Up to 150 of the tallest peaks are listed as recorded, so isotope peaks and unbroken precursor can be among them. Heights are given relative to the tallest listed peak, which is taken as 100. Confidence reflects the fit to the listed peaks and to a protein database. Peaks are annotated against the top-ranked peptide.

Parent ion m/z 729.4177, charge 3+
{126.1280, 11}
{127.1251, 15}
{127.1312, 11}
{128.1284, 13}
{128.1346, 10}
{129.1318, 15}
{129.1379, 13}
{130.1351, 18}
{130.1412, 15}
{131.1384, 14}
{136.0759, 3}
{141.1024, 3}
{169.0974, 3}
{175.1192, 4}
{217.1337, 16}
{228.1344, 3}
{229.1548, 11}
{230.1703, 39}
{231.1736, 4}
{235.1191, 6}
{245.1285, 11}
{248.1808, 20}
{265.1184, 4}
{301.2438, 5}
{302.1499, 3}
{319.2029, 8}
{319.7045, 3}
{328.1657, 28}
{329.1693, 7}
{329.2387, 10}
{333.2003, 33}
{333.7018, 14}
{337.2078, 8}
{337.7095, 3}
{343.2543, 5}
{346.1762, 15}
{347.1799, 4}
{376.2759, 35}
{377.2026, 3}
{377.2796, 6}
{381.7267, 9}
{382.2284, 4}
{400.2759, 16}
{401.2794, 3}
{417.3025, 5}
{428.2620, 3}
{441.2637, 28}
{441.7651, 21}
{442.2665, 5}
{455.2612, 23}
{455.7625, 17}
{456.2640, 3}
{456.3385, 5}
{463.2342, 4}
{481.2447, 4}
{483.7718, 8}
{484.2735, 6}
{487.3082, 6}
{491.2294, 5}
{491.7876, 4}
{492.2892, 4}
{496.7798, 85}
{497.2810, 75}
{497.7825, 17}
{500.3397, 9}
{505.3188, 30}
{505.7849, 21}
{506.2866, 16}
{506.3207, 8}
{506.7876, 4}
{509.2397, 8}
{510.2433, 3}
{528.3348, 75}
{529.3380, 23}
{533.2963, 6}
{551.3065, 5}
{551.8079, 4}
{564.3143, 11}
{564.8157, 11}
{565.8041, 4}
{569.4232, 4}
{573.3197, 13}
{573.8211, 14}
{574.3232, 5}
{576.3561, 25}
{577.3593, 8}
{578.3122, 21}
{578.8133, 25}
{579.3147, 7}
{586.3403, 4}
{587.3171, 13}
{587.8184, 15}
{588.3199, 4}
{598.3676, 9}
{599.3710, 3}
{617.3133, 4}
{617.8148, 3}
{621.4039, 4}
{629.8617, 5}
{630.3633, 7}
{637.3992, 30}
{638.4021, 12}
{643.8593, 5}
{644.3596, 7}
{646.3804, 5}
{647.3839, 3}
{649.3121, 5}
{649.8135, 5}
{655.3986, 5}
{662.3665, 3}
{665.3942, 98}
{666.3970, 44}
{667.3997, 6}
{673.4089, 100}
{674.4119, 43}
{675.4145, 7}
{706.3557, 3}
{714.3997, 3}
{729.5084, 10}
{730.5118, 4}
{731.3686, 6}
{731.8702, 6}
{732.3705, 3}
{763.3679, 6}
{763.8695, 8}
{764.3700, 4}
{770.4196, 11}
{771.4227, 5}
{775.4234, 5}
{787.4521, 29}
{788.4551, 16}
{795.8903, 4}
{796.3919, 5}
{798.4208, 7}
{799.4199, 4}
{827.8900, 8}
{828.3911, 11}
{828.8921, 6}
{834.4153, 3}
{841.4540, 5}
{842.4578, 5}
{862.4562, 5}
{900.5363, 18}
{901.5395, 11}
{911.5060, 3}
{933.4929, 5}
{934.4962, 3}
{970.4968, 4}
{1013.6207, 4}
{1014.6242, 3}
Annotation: y1 +K[TMT6plex] = 376.2759, y2 +E = 505.3188, y3 +A = 576.3561, y4 +P = 673.4089, y4^2 = 337.2078, y5 +N = 787.4521, y6 +L = 900.5363, y7 +I = 1013.6207, b1 +[TMT6plex]-V = 329.2387, b2 +A = 400.2759, b3 +Q = 528.3348, b4 +H = 665.3942, b4^2 = 333.2003, b5^2 +P = 381.7267, b6^2 +F = 455.2612, b7^2 +T = 505.7849, b8^2 +Y = 587.3171, b9^2 +I = 643.8593, y2-18 = 487.3082, y4-18 = 655.3986, y5-17 = 770.4196, y9-18^2 = 630.3633, b7-18^2 = 496.7798, b8-18^2 = 578.3122, a1 = 301.2438, a3 = 500.3397, a4 = 637.3992, int(PA-28) = 141.1024, int(PA) = 169.0974, int(PF-28) = 217.1337, int(LN) = 228.1344, int(HP) = 235.1191, int(PF) = 245.1285, int(TY) = 265.1184, int(PFT-18) = 328.1657, int(PFT) = 346.1762, int(PFTY) = 509.2397, int(QHPF) = 510.2433, Y immonium = 136.0759, whole tag = 230.1703, tag reporter = 126.1280, tag reporter = 127.1251, tag reporter = 127.1312, tag reporter = 128.1284, tag reporter = 128.1346, tag reporter = 129.1318, tag reporter = 129.1379, tag reporter = 130.1351, tag reporter = 130.1412, tag reporter = 131.1384, whole tag 13C = 231.1736, int(PFT-18) 13C = 329.1693, b4^2 13C = 333.7018, y4^2 13C = 337.7095, int(PFT) 13C = 347.1799, y1 13C = 377.2796, b5^2 13C = 382.2284, b2 13C = 401.2794, b6^2 13C = 455.7625, b6^2 13C2 = 456.2640, b7-18^2 13C = 497.2810, b7-18^2 13C2 = 497.7825, b7^2 13C = 506.2866, y2 13C = 506.3207, b7^2 13C2 = 506.7876, b3 13C = 529.3380, y3 13C = 577.3593, b8-18^2 13C = 578.8133, b8-18^2 13C2 = 579.3147, b8^2 13C = 587.8184, b8^2 13C2 = 588.3199, a4 13C = 638.4021, b9^2 13C = 644.3596, b4 13C = 666.3970, b4 13C2 = 667.3997, y4 13C = 674.4119, y4 13C2 = 675.4145, y5-17 13C = 771.4227, y5 13C = 788.4551, y6 13C = 901.5395, y7 13C = 1014.6242
Suggested sequence: [TMT6plex]-VAQHPFTYILNPAEK[TMT6plex] (99%)
Modifications: a TMT 6/10/11-plex tag on the N-terminus and a TMT 6/10/11-plex tag on K15
Chemical formula: C97[13C]8H162N22[15N]2O26
Theoretical neutral mass: 2185.2301 Da
Precursor error: +0.5 ppm
Share of listed intensity explained: 77%
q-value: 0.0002
Protein match: Tripeptidyl-peptidase 2 (TppII, Q9V6K1)
Observed mass: 2185.231 Da

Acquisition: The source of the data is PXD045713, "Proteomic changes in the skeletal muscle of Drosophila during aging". The sample material stems from Drosophila melanogaster. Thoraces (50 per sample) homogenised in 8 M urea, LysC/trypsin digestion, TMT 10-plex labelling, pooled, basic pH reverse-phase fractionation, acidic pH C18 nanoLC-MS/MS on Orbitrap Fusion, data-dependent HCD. Protein cleavage by trypsin. MS2 spectra: HCD, acquired on Orbitrap Fusion.